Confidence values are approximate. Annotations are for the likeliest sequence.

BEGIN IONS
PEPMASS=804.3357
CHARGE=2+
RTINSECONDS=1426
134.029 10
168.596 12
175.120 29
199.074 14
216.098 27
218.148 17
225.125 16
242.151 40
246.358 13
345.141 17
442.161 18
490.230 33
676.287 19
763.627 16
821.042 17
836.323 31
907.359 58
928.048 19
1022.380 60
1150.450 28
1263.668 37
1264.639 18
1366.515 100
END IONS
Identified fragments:
* 175.12 = y1
* 216.10 = internal QS
* 225.13 = b2-NH3
* 242.15 = b2
* 345.14 = internal QSE
* 490.23 = y4
* 676.29 = y6
* 836.32 = y7
* 907.36 = y8
* 1022.38 = y9
* 1150.45 = y10
* 1366.52 = y12
Match: LQSEQDAC(cam)ADAEDR (very strong)
Mods: carbamidomethylation on C8 | Monoisotopic mass: 1606.6529 Da | Precursor error: +2.4 ppm | Bonds covered: 8 of 13 | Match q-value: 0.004 | Precursor neutral mass: 1606.657 Da | Specificity: one end was not made by the enzyme | Order taken from the database: L1-Q2, S3-E4, A9-D10, A11-D13

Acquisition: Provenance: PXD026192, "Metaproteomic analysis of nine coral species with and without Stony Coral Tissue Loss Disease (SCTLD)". Recorded for this sample: organism: Pseudodiploria clivosa; material: coral nubbin (tissue with skeleton). Enzyme used for proteolysis: trypsin. Run on Orbitrap Fusion Lumos.